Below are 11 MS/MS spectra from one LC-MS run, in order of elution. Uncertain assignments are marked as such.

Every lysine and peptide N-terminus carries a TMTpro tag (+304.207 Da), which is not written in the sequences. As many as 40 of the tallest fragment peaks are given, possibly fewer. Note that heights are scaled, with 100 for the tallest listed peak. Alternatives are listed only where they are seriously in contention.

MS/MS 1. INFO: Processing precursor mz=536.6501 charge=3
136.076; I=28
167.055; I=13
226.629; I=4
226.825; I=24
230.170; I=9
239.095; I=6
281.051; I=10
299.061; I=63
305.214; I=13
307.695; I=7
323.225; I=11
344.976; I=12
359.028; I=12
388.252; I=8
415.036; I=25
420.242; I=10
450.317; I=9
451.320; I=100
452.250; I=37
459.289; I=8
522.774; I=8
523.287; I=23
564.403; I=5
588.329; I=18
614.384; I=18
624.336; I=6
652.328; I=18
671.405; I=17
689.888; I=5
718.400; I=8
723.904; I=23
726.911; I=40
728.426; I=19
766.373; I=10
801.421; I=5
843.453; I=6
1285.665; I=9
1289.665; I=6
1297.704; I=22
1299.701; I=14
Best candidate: DRQNPEIK (uncertain, 50%)
Observed mass: 1606.928 Da
Peak identities:
cleaved tag 305.21
b1 420.24
y1 451.32
b6++ 522.77
y2 564.40
b4-NH3 801.42

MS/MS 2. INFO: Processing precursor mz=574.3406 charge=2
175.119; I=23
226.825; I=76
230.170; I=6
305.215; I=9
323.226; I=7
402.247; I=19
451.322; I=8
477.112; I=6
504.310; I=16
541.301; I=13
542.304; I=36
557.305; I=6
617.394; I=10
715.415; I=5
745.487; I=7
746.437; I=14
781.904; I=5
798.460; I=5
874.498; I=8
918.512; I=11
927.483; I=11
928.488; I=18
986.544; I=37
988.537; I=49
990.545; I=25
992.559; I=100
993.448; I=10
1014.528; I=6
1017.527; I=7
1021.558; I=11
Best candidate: QALEQVR (probable, 85%)
Modifications: only the fixed ones
Molecular formula: C43[13C]7H87N13[15N]2O15
Calculated mass: 1146.6682 Da
Share of listed intensity explained: 19%
Backbone bonds with an ion: 6 of 6
Observed mass: 1146.667 Da
Order not fixed by the main ion series: none
Peak identities:
y1 175.12
cleaved tag 305.22
y3 402.25
b2 504.31
b3 617.39
y6 715.42
b4 746.44
b5 874.50

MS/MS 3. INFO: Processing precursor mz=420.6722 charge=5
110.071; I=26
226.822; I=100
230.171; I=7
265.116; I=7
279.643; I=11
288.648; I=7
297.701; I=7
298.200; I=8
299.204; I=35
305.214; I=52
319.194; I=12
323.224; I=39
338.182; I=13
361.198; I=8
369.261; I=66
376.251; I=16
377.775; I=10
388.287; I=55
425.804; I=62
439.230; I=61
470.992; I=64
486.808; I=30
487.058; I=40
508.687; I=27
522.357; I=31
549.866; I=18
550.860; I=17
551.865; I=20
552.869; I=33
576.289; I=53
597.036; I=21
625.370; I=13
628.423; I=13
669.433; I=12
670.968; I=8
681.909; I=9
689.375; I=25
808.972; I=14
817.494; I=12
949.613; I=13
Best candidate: KIQKLHTYR (favoured, 75%)
Observed mass: 2098.325 Da
Peak identities:
Imm-H 110.07
int TY 265.12
y4-H2O++ 279.64
y4++ 288.65
cleaved tag 305.21
y2 338.18
b1++ 369.26
b2++ 425.80
y3 439.23
b4+++ 470.99
b5+++ 508.69
y4 576.29
y7++ 625.37
y8++ 681.91
y5 689.38

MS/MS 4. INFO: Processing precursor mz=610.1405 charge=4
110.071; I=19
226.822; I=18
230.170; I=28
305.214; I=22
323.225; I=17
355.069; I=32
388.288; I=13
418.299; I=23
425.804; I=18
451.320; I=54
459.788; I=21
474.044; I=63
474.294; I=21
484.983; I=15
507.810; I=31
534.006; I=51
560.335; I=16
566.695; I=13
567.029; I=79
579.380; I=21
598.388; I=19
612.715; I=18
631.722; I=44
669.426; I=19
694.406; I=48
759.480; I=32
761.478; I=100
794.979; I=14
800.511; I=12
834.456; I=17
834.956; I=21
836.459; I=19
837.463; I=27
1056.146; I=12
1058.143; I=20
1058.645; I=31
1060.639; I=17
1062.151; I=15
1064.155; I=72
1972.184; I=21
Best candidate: IKPFKNQAFK (probable, 85%)
Modifications: only the fixed ones
Molecular formula: C91[13C]28H193N19[15N]8O25
Calculated mass: 2436.5363 Da
Share of listed intensity explained: 13%
Backbone bonds with an ion: 5 of 9
Observed mass: 2436.533 Da
Order not fixed by the main ion series: P3-Q7
Peak identities:
cleaved tag 305.21
b1 418.30
b2++ 425.80
y1 451.32
y2 598.39
y3 669.43

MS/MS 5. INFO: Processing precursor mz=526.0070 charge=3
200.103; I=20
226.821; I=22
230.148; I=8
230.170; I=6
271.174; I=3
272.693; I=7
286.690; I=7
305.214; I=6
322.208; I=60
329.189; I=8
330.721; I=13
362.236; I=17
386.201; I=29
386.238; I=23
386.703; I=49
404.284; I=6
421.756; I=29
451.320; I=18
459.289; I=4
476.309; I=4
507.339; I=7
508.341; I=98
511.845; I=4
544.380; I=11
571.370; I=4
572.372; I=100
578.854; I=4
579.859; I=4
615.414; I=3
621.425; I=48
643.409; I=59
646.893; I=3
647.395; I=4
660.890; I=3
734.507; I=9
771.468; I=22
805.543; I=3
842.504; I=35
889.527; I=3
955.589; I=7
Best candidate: QLPQAIVAK (uncertain, 40%); alternatively QLPQAVIAK (outside chance, 25%)
Two adjacent residues could be the other way round.
Observed mass: 1574.999 Da
Peak identities, taking the likeliest candidate:
cleaved tag 305.21
y1 451.32
y8++ 572.37
a3 615.41
y3 621.43
b3 643.41
y4 734.51
b4 771.47
y5 805.54
b5 842.50
b6 955.59

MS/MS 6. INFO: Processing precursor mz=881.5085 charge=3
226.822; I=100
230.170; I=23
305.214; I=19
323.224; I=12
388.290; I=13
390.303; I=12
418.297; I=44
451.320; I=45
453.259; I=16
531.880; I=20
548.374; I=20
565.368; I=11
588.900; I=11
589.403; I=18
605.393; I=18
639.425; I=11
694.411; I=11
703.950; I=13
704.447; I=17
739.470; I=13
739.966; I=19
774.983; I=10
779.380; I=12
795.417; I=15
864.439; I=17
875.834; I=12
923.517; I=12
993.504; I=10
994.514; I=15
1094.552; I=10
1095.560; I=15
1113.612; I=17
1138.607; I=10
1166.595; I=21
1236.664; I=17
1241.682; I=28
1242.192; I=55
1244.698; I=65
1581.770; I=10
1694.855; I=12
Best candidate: LKVLNTEAATLTSQFNQR (secure, 99%)
Modifications: only the fixed ones
Molecular formula: C104[13C]14H198N28[15N]4O35
Calculated mass: 2641.5048 Da
Share of listed intensity explained: 28%
Backbone bonds with an ion: 9 of 17
Observed mass: 2641.504 Da
Order not fixed by the main ion series: K2-L4, L11-T12, S13-R18
Peak identities:
cleaved tag 305.21
a1 390.30
b1 418.30
b4++ 531.88
b5++ 588.90
b6++ 639.43
b7++ 703.95
b7++ isotope 704.45
b8++ 739.47
b8++ isotope 739.97
b9++ 774.98
y6 779.38
prec-NH3+++ 875.83
y8 993.50
y9 1094.55

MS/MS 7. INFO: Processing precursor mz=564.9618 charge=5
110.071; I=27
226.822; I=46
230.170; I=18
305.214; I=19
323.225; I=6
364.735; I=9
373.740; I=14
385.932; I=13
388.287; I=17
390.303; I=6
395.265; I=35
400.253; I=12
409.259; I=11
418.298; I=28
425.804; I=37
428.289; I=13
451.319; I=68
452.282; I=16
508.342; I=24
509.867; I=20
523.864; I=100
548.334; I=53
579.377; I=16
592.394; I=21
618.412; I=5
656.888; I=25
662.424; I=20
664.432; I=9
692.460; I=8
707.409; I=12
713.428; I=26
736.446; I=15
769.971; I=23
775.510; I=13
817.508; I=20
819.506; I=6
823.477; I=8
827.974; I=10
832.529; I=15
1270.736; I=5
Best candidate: LKPVHVIIFSPFNIKR (probable, 90%)
Modifications: only the fixed ones
Molecular formula: C117[13C]21H225N27[15N]6O28
Calculated mass: 2819.7723 Da
Share of listed intensity explained: 43%
Backbone bonds with an ion: 7 of 15
Observed mass: 2819.773 Da
Order not fixed by the main ion series: P3-V4, F9-R16
Peak identities:
Imm-H 110.07
cleaved tag 305.21
a1 390.30
b5+++ 395.27
b1 418.30
b2++ 425.80
b6+++ 428.29
b4++ 523.86
b5++ 592.39
y8++ 656.89
y9++ 713.43
y10++ 769.97
y11++ 819.51

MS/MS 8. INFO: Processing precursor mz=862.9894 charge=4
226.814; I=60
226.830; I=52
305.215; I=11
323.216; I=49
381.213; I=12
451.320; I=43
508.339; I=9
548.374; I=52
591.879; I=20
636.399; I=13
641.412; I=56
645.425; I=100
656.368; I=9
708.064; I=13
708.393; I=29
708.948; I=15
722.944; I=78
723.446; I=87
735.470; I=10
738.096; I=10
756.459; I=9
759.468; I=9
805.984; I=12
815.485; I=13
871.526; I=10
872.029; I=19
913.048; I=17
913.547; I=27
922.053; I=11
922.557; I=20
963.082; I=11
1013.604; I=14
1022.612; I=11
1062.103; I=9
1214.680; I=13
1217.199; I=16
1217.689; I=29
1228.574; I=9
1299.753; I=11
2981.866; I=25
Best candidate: KQGLFVYPSLTVTWDGSTTNPPK (probable, 90%)
Modifications: only the fixed ones
Molecular formula: C141[13C]21H253N31[15N]6O44
Calculated mass: 3447.9224 Da
Share of listed intensity explained: 63%
Backbone bonds with an ion: 9 of 22
Observed mass: 3447.928 Da
Order not fixed by the main ion series: K1-F5, P8-L10, V12-T19
Peak identities:
cleaved tag 305.22
y3++ 323.22
y1 451.32
y2 548.37
b5++ 591.88
b6++ 641.41
y3 645.43
b7++ 722.94
b7++ isotope 723.45
y4 759.47
b9-H2O++ 805.98
b10++ 871.53
b10++ isotope 872.03
b11-H2O++ 913.05
b11-NH3++ 913.55
b11++ 922.05
b11++ isotope 922.56
b12-NH3++ 963.08
b13-NH3++ 1013.60

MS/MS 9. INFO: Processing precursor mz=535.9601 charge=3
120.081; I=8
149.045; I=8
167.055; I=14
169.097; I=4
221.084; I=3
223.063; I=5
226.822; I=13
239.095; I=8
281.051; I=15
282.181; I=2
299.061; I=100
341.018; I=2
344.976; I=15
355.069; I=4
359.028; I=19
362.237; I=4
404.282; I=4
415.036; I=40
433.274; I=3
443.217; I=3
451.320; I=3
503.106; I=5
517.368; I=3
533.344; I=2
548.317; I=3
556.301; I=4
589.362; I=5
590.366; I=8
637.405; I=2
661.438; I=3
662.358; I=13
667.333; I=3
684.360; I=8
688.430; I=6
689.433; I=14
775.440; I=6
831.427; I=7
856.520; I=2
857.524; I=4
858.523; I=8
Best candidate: GWNLFQLMHR (secure, 98%)
Modifications: only the fixed ones
Molecular formula: C68[13C]7H113N19[15N]2O16S
Calculated mass: 1604.8570 Da
Share of listed intensity explained: 15%
Backbone bonds with an ion: 7 of 9
Observed mass: 1604.858 Da
Order not fixed by the main ion series: M8-R10
Peak identities:
Imm-F 120.08
b1 362.24
y3 443.22
b2 548.32
y4 556.30
b3 662.36
y5-NH3 667.33
y5 684.36
b4 775.44
y6 831.43

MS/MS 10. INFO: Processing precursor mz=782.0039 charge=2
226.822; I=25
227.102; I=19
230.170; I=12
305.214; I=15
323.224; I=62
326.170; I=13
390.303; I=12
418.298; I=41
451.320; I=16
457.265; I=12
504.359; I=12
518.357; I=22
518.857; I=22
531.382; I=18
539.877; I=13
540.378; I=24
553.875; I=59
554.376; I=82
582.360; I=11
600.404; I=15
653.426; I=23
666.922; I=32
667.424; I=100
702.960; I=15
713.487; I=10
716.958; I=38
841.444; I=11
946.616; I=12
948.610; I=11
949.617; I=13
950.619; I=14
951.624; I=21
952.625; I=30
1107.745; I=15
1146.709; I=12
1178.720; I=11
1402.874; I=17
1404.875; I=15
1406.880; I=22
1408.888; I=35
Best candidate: unassigned
Observed mass: 1561.993 Da

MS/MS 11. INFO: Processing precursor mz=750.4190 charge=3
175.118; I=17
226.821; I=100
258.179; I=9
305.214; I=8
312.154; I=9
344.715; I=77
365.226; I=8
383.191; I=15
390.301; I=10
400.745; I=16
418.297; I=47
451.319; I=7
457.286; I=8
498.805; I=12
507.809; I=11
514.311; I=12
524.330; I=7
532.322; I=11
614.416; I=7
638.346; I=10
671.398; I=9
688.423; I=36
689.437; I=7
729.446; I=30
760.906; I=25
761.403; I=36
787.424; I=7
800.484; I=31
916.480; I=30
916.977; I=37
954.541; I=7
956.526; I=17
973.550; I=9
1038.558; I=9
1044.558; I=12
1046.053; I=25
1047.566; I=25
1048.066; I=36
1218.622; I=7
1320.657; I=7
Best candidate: LPVDALTMMGLDFPLRR (probable, 90%)
Modifications: only the fixed ones
Molecular formula: C95[13C]7H170N24[15N]2O26S2
Calculated mass: 2248.2397 Da
Share of listed intensity explained: 58%
Backbone bonds with an ion: 7 of 16
Observed mass: 2248.235 Da
Order not fixed by the main ion series: P2-V3, L6-M9, G10-D12, F13-R16
Peak identities:
y1 175.12
cleaved tag 305.21
int PVD 312.15
y5++ 344.72
int PVDA 383.19
a1 390.30
b1 418.30
int FPLR 514.31
y4-NH3 524.33
b3 614.42
y5-NH3 671.40
y5 688.42
b4 729.45
y13++ 760.91
y13++ isotope 761.40
b5 800.48
y16++ 916.48
y16++ isotope 916.98
y8-NH3 956.53
y8 973.55

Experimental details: Protease for the digest: trypsin. Acquisition was done on Orbitrap Fusion Lumos.